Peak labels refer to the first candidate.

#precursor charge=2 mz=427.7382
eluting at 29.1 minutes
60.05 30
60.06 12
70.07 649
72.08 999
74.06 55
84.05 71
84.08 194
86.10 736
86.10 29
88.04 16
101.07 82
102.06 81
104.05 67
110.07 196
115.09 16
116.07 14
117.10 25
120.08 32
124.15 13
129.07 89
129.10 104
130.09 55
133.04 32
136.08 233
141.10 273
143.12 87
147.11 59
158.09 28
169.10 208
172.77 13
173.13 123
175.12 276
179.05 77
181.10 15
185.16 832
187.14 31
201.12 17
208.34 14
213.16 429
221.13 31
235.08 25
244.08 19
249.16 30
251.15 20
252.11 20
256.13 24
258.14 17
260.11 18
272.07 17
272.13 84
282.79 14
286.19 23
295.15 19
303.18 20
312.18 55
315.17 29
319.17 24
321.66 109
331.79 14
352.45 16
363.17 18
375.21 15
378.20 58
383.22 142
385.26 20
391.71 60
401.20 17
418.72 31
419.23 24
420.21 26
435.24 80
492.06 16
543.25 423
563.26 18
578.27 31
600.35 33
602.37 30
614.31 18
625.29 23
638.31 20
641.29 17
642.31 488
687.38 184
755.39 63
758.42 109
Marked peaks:
m/z 72.08: immonium V
m/z 185.16: a2
m/z 86.10: immonium L/I
m/z 642.31: y5
m/z 213.16: b2
m/z 543.25: y4
m/z 175.12: y1
m/z 110.07: immonium H
m/z 383.22: y3
m/z 321.66: y5++
m/z 272.13: y4++
m/z 755.39: y6
m/z 378.20: y6++
m/z 312.18: y2
m/z 133.04: immonium C(cam)
m/z 158.09: y1-NH3
m/z 625.29: y5-NH3
m/z 295.15: y2-NH3
Sequence: VLVC(+57.02)AHR, high, 99%
PTMs: carbamidomethylation on C4
Monoisotopic mass: 853.4592 Da
Precursor mass error: +3.0 ppm
Share of listed intensity explained: 56%
Species: Mus musculus
Order taken from the database: none

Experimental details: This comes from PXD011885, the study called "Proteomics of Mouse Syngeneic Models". Organism of origin: Mus musculus. Experimental condition: strain: LLCsr; tumor type: lung cancer; extract: membrane-enriched fraction. Digest: trypsin. MS instrument: Q Exactive | fragmentation: HCD.